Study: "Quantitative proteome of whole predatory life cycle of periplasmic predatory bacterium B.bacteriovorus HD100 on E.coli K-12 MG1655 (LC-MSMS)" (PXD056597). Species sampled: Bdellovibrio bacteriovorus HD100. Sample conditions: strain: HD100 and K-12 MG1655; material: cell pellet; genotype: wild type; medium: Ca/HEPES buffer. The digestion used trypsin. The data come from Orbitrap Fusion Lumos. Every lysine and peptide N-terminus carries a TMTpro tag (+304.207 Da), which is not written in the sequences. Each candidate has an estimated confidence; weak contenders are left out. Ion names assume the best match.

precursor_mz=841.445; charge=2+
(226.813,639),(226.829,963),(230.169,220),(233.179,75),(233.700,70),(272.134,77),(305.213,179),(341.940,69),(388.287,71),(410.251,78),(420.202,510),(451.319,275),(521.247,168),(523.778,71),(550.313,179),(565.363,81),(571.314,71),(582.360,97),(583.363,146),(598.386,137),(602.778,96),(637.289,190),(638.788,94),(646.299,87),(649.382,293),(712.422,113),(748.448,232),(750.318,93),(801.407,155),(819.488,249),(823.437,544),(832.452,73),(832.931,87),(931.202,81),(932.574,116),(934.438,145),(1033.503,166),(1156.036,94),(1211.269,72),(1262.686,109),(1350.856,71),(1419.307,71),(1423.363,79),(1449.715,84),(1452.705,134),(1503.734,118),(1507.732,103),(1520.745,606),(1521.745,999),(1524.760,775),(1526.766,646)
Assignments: y3 at 420.202 | y6 at 750.318 | y8 at 934.438 | y9 at 1033.503 | b3 at 550.313 | b4 at 649.382 | b5 at 748.448 | b6 at 819.488 | b7 at 932.574 | b10 at 1262.686 | y2-NH3 at 272.134 | precursor-NH3++ at 832.931 | tag ion at 305.213
Best match: GSTVVAITNDMNR - 0.99
Modified residues: only the fixed ones
Chemical formula: C63[13C]7H121N19[15N]2O24S
Cleavages seen: 6 of 12
Source protein: ABC transporter, ATP-binding protein (Bd3807, Q6MGW2)
Organism: Bdellovibrio bacteriovorus
Measured neutral mass: 1680.875 Da
Stretches of unproven order: G1-T3, T8-D10, M11-R13